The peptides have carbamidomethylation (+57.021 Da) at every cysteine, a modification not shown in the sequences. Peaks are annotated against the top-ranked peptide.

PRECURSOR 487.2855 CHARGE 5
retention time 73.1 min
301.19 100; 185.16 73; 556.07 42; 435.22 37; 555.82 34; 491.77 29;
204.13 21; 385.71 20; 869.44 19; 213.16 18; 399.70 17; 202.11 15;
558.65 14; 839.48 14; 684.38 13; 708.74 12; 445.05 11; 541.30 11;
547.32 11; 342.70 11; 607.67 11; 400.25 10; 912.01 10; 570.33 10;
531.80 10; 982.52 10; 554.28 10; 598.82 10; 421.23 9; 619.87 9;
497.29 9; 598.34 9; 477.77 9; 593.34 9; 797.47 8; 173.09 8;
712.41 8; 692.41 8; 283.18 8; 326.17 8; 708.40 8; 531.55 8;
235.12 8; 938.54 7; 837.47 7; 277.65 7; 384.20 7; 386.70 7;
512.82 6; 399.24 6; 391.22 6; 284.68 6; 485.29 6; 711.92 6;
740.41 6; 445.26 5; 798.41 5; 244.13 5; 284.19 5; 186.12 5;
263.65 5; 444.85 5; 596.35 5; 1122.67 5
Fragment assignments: 204.13 (y2 +GK); 301.19 (y3 +P); 400.25 (y4 +V); 547.32 (y5 +F); 684.38 (y6 +H); 342.70 (y6 2+); 797.47 (y7 +L); 399.24 (y7 2+); 512.82 (y9 2+ +KV); 570.33 (y10 2+ +D); 619.87 (y11 2+ +V); 711.92 (y13 2+ +AL); 708.40 (y18 3+); 444.85 (y19 5+ +P); 213.16 (b2 +VL); 541.30 (b9 2+); 186.12 (y2-H2O); 283.18 (y3-H2O); 185.16 (a2); 384.20 (int HFV); 391.22 (int PHR); 497.29 (int VLHF); 554.28 (int PHRY); 445.05 (y19 5+ 13C); 445.26 (y19 5+ 13C2); 708.74 (y18 3+ 13C)
Top hit: VLPHRYPFALVDKVLHFVPGK (prob. 99%)
Mods: none
Formula: C119H182N30O25
Theoretical neutral mass: 2431.3892 Da
Explained intensity: 47%
Bond coverage: 13 of 20
From protein: Beta-hydroxyacyl-ACP dehydratase (Esi_0309_0028, D7FWP0)
Position in protein: 95-115
Taxon: Ectocarpus siliculosus
Measured neutral mass: 2431.391 Da
Order not fixed by the main ion series: V1-L2, H4-F8, K13-V14, G20-K21

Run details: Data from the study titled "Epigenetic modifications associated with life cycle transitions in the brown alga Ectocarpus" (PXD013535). Organism: Ectocarpus siliculosus. Experimental condition: strain: Ec32; material: histones from isolated nuclei; extract: acid-extracted histones, SDS-PAGE gel band, protease digest. Proteolytic enzyme: trypsin. Fragmentation by HCD; spectra measured on Q Exactive HF-X.